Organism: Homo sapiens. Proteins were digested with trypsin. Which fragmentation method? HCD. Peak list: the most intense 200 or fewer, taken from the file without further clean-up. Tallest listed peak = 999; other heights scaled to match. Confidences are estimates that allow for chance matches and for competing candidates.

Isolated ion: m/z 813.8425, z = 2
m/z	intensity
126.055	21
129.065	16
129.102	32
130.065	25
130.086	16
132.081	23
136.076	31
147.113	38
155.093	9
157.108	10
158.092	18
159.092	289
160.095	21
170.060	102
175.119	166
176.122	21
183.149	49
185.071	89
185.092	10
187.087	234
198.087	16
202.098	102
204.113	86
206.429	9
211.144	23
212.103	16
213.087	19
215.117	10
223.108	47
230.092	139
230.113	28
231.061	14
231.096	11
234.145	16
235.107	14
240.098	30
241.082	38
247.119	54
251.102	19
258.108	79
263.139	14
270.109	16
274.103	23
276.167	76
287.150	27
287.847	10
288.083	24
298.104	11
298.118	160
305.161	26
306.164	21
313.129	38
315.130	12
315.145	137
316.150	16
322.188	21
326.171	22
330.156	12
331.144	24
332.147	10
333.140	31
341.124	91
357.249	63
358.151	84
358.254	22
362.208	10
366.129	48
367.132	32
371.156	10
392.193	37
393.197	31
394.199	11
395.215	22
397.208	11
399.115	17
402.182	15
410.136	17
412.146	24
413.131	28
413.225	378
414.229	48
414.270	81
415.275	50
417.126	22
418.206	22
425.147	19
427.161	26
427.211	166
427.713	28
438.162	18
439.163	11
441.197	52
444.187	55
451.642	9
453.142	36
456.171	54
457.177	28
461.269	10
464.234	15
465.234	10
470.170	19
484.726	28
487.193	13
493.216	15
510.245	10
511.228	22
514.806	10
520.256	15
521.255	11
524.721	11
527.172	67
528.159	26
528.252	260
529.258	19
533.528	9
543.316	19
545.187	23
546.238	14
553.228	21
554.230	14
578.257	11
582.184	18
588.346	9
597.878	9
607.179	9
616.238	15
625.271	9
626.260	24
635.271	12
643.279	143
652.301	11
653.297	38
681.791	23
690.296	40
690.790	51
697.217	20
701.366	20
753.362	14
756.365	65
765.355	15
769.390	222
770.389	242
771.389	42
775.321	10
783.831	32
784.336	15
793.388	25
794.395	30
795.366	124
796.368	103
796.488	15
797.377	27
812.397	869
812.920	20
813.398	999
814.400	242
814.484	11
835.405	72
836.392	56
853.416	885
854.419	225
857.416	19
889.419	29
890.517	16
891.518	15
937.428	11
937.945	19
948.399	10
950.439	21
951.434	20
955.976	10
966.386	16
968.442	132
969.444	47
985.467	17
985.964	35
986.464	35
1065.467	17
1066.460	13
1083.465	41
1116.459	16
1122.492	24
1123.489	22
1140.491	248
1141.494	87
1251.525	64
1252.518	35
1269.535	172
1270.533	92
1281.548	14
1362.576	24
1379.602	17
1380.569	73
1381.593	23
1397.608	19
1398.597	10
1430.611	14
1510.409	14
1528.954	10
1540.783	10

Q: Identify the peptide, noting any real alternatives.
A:
1. (+43.01)-WQEGDDPLDDHTR (confident)

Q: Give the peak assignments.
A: y1-18 at 157.108, y1-17 at 158.092, imm(W) at 159.092, imm(W) 13C at 160.095, y1 at 175.119, y1 13C at 176.122, int. PL-28 at 183.149, int. DP-28 at 185.092, a1 at 202.098, int. PL at 211.144, int. DP at 213.087, b1 at 230.092, int. QE-28 at 230.113, int. DD at 231.061, b1 13C at 231.096, int. QE-18 at 240.098, int. QE at 258.108, y2 at 276.167, int. GDD at 288.083, int. QEG at 315.130, int. DPL at 326.171, a2 at 330.156, b2-17 at 341.124, b2 at 358.151, y3-18 at 395.215, y3 at 413.225, y3 13C at 414.229, int. EGDD at 417.126, y7-18^2 at 418.206, y7^2 at 427.211, y7^2 13C at 427.713, int. DDPL at 441.197, b3-17 at 470.170, y8^2 at 484.726, b3 at 487.193, y4-18 at 510.245, y4-17 at 511.228, y4 at 528.252, y4 13C at 529.258, int. PLDDH at 578.257, y5-18 at 625.271, y11^2 at 635.271, y5 at 643.279, y12-18^2 at 690.296, y12-17^2 at 690.790, y6 at 756.365, y7-18 at 835.405, y7-17 at 836.392, y7 at 853.416, y7 13C at 854.419, y8-18 at 950.439, y8-18 13C at 951.434, b8-18 at 966.386, y8 at 968.442, y8 13C at 969.444, y9-18 at 1065.467, y9 at 1083.465, y10 at 1140.491, y10 13C at 1141.494, y11-18 at 1251.525, y11-18 13C at 1252.518, y11 at 1269.535, y11 13C at 1270.533, y12-17 at 1380.569

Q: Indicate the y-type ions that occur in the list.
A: y1, y2, y3, y4, y5, y6, y7, y8, y9, y10 and y11.

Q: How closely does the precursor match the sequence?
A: Against the calculated m/z of 813.8426, the error is -0.1 ppm.